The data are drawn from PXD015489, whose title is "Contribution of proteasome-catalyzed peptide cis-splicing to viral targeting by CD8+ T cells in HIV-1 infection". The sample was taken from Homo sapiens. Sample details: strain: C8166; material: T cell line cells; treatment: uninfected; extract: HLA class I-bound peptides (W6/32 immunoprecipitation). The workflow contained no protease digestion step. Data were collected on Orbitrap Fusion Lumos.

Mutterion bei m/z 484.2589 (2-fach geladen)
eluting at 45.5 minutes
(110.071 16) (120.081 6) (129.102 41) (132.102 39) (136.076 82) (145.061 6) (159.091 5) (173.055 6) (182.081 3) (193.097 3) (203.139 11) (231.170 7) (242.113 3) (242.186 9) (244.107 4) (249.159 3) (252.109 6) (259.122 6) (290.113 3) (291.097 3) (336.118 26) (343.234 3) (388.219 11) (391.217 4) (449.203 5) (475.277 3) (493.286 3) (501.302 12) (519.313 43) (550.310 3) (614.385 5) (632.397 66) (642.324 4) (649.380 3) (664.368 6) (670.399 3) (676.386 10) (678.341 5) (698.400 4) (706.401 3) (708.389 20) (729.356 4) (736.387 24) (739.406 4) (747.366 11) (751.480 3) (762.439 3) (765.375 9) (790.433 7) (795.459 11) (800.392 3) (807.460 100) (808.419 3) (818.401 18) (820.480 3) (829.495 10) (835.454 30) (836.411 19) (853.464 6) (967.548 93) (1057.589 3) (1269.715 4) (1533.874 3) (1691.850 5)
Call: DGYLKTSAL
How sure: 99%
PTMs: none
Mass error: +1.1 ppm
Matched intensity: 49%
Protein match: DNA-dependent protein kinase catalytic subunit (PRKDC, P78527)
Location: 797-805
Residues whose order the peaks leave open: D1-G2
Peak annotations:
132.102	y1
136.076	Imm-Y
145.061	a2
173.055	b2
203.139	y2
242.186	internal-LK
336.118	b3
343.234	internal-LKT
388.219	internal-KTSA
391.217	y4
449.203	b4
501.302	y5-18
519.313	y5
614.385	y6-18
632.397	y6
678.341	b6
747.366	b7-18
765.375	b7
795.459	y7
808.419	a8
818.401	b8-18
835.454	y8-17
836.411	b8
Probable co-eluting peptide: HNKLGWVL, 2+, precursor 483.78. Ions: y2 231.170, b2 252.109, b4 493.286, b5 550.310, b6 736.387, y7 829.495